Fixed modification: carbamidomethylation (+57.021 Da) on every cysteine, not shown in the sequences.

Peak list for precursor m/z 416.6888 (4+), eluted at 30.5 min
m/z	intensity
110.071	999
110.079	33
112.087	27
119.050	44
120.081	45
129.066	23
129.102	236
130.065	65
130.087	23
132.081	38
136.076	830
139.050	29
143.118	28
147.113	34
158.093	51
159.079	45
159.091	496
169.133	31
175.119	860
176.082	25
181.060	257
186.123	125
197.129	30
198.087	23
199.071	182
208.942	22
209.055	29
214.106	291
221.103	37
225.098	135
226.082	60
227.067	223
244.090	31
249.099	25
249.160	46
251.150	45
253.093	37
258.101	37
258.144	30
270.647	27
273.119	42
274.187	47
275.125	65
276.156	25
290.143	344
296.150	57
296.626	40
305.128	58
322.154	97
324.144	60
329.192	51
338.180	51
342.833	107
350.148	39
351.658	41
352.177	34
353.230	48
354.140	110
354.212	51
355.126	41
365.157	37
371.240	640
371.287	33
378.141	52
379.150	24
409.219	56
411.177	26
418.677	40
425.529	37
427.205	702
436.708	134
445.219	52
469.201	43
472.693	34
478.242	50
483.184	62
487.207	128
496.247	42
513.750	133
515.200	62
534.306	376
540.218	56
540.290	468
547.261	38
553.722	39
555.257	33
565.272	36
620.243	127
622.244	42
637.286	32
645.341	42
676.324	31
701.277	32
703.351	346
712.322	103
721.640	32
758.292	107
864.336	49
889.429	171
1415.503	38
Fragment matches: imm H 110.07, imm R-NH3 112.09, imm Y 136.08, y1-NH3 158.09, imm W 159.09, y1 175.12, y3²⁺ 214.11, int HD-CO 225.10, b2-H2O 226.08, b2-NH3 227.07, b2 244.09, int LH 251.15, int HD 253.09, y4²⁺ 270.65, y2-NH3 273.12, int HH 275.13, y2 290.14, int HW-CO 296.15, int WY-CO 322.15, int HW 324.14, y7³⁺ 342.83, int WY 350.15, y5²⁺ 352.18, b3-H2O 354.14, b3-NH3 355.13, b6-H2O²⁺ 379.15, y3 427.21, y6-NH3²⁺ 436.71, y6²⁺ 445.22, b4-H2O 483.18, int HWY 487.21, y7²⁺ 513.75, y4 540.29, b8-H2O²⁺ 553.72, b5-H2O 620.24, y5 703.35, b6-NH3 758.29, y6 889.43
Proposed peptide: QDQEHHWYLHDR, 0.99
Modified residues: none; Molecular formula: C73H98N24O22; Precursor mass error: -1.6 ppm; From protein: Kallistatin (SERPINA4, P29622); Location: 248-259; Precursor neutral mass: 1662.726 Da; Stretches of unproven order: Q1-D2, Q3-H5

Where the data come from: Species of origin: Homo sapiens. The spectra were recorded with HCD fragmentation.